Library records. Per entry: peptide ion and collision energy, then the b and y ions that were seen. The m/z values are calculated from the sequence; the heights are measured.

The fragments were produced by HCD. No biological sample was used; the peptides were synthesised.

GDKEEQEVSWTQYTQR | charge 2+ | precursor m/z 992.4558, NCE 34
175.119 ... 27 "y1"
301.151 ... 11 "b3"
303.178 ... 8 "y2"
404.225 ... 15 "y3"
430.193 ... 32 "b4"
559.236 ... 16 "b5"
567.289 ... 15 "y4"
687.294 ... 3 "b6"
695.347 ... 18 "y5"
796.395 ... 33 "y6"
816.337 ... 4 "b7"
906.432 ... 10 "y14(2+)"
915.405 ... 11 "b8"
982.474 ... 34 "y7"
1069.506 ... 100 "y8"
1168.575 ... 57 "y9"
1297.617 ... 43 "y10"
1425.676 ... 35 "y11"
1554.718 ... 31 "y12"
1683.761 ... 12 "y13"

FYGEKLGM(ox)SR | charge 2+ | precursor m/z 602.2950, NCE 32
175.119 ... 8 "y1"
262.151 ... 9 "y2"
311.139 ... 48 "b2"
354.197 ... 20 "y6(2+)"
368.160 ... 37 "b3"
409.186 ... 4 "y3"
418.718 ... 5 "y7(2+)"
447.229 ... 85 "y8(2+)"
466.208 ... 72 "y4"
497.203 ... 14 "b4"
528.761 ... 100 "y9(2+)"
579.292 ... 82 "y5"
625.298 ... 6 "b5"
707.387 ... 44 "y6"
738.382 ... 14 "b6"
795.404 ... 3 "b7"
836.429 ... 13 "y7"
893.451 ... 87 "y8"
942.439 ... 1 "b8"
1029.471 ... 1 "b9"
1056.514 ... 6 "y9"

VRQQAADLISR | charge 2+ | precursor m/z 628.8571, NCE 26
175.119 ... 8 "y1"
256.177 ... 18 "b2"
488.319 ... 100 "y4"
501.272 ... 6 "y9(2+)"
769.395 ... 98 "b7"
882.479 ... 8 "b8"
995.563 ... 7 "b9"
1001.537 ... 21 "y9"
1082.595 ... 21 "b10"

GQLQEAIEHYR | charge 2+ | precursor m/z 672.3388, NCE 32
175.119 ... 56 "y1"
186.087 ... 100 "b2"
299.171 ... 34 "b3"
338.182 ... 10 "y2"
475.241 ... 32 "y3"
579.799 ... 20 "y9(2+)"
604.284 ... 51 "y4"
717.368 ... 43 "y5"
788.405 ... 83 "y6"
917.448 ... 99 "y7"
1045.506 ... 53 "y8"
1158.590 ... 32 "y9"

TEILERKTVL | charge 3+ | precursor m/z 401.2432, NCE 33
132.102 ... 36 "y1"
231.098 ... 41 "b2"
231.170 ... 19 "y2"
308.711 ... 7 "y5(2+)"
373.232 ... 12 "y6(2+)"
429.774 ... 43 "y7(2+)"
435.756 ... 11 "b7(2+)"
486.316 ... 45 "y8(2+)"
550.837 ... 21 "y9(2+)"
616.414 ... 15 "y5"
745.457 ... 68 "y6"
858.541 ... 100 "y7"
870.504 ... 9 "b7"

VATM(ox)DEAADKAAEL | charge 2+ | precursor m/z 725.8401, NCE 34
132.102 ... 42 "y1"
171.113 ... 100 "b2"
261.145 ... 25 "y2"
272.160 ... 51 "b3"
332.182 ... 10 "y3"
403.219 ... 3 "y4"
419.196 ... 10 "b4"
524.734 ... 7 "b10(2+)"
531.314 ... 44 "y5"
534.223 ... 22 "b5"
560.253 ... 11 "b11(2+)"
595.772 ... 3 "b12(2+)"
640.787 ... 7 "y12(2+)"
646.341 ... 39 "y6"
663.265 ... 10 "b6"
717.378 ... 60 "y7"
734.303 ... 10 "b7"
788.415 ... 69 "y8"
805.340 ... 8 "b8"
917.457 ... 30 "y9"
920.367 ... 22 "b9"
1032.484 ... 72 "y10"
1119.499 ... 13 "b11"
1179.520 ... 19 "y11"
1190.536 ... 17 "b12"
1280.568 ... 12 "y12"
1319.578 ... 4 "b13"
1351.605 ... 7 "y13"

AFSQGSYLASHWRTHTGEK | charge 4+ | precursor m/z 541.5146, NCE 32
147.113 ... 21 "y1"
219.113 ... 20 "b2"
333.177 ... 6 "y3"
434.225 ... 16 "y4"
507.759 ... 6 "y8(2+)"
571.283 ... 16 "y5"
576.289 ... 5 "y9(2+)"
577.278 ... 7 "b15(3+)"
577.285 ... 7 "y15(3+)"
619.805 ... 23 "y10(2+)"
655.323 ... 60 "y11(2+)"
711.865 ... 43 "y12(2+)"
793.397 ... 31 "y13(2+)"
836.913 ... 20 "y14(2+)"
865.413 ... 100 "b15(2+)"
865.424 ... 100 "y15(2+)"

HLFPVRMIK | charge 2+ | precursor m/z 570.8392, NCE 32
147.113 ... 7 "y1"
251.150 ... 79 "b2"
260.197 ... 1 "y2"
372.233 ... 4 "y6(2+)"
375.724 ... 2 "b6(2+)"
391.237 ... 1 "y3"
398.219 ... 12 "b3"
441.244 ... 3 "b7(2+)"
445.768 ... 1 "y7(2+)"
497.786 ... 4 "b8(2+)"
502.310 ... 1 "y8(2+)"
547.338 ... 1 "y4"
594.340 ... 1 "b5"
646.407 ... 1 "y5"
743.460 ... 50 "y6"
750.441 ... 1 "b6"
881.481 ... 1 "b7"
890.528 ... 100 "y7"
994.565 ... 2 "b8"
1003.612 ... 31 "y8"

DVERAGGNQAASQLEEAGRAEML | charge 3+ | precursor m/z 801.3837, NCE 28
132.102 ... 11 "y1"
263.142 ... 29 "y2"
464.218 ... 37 "b9(2+)"
499.736 ... 37 "b10(2+)"
500.246 ... 18 "b4"
535.255 ... 21 "b11(2+)"
571.283 ... 27 "b5"
642.800 ... 15 "b13(2+)"
676.345 ... 31 "y6"
699.342 ... 16 "b14(2+)"
747.382 ... 16 "y7"
876.424 ... 24 "y8"
927.428 ... 16 "b9"
970.464 ... 20 "b19(2+)"
998.465 ... 15 "b10"
1005.467 ... 38 "y9"
1005.983 ... 13 "b20(2+)"
1069.502 ... 17 "b11"
1070.504 ... 100 "b21(2+)"
1118.551 ... 15 "y10"
1136.025 ... 20 "b22(2+)"

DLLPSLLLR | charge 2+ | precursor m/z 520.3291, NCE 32
175.119 ... 4 "y1"
229.118 ... 44 "b2"
288.203 ... 1 "y2"
342.202 ... 3 "b3"
349.732 ... 30 "y6(2+)"
401.287 ... 3 "y3"
406.274 ... 3 "y7(2+)"
514.371 ... 5 "y4"
601.403 ... 11 "y5"
698.456 ... 100 "y6"
811.540 ... 8 "y7"

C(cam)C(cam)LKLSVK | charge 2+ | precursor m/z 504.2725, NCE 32
147.113 ... 100 "y1"
246.181 ... 18 "y2"
321.069 ... 50 "b2"
333.213 ... 28 "y3"
424.257 ... 12 "y7(2+)"
431.220 ... 5 "b7(2+)"
434.153 ... 30 "b3"
446.297 ... 29 "y4"
562.248 ... 7 "b4"
574.392 ... 32 "y5"
675.332 ... 14 "b5"
687.476 ... 52 "y6"
762.364 ... 23 "b6"
847.507 ... 24 "y7"
861.432 ... 14 "b7"

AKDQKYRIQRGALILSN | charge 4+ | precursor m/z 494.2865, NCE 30
133.061 ... 71 "y1"
200.139 ... 7 "b2"
220.093 ... 29 "y2"
315.166 ... 6 "b3"
333.177 ... 1 "y3"
472.600 ... 1 "b12(3+)"
486.285 ... 3 "y9(2+)"
510.295 ... 43 "b13(3+)"
547.990 ... 100 "b14(3+)"
585.684 ... 45 "b15(3+)"
614.695 ... 27 "b16(3+)"
764.939 ... 66 "b13(2+)"
766.457 ... 4 "y13(2+)"
821.481 ... 88 "b14(2+)"
878.023 ... 22 "b15(2+)"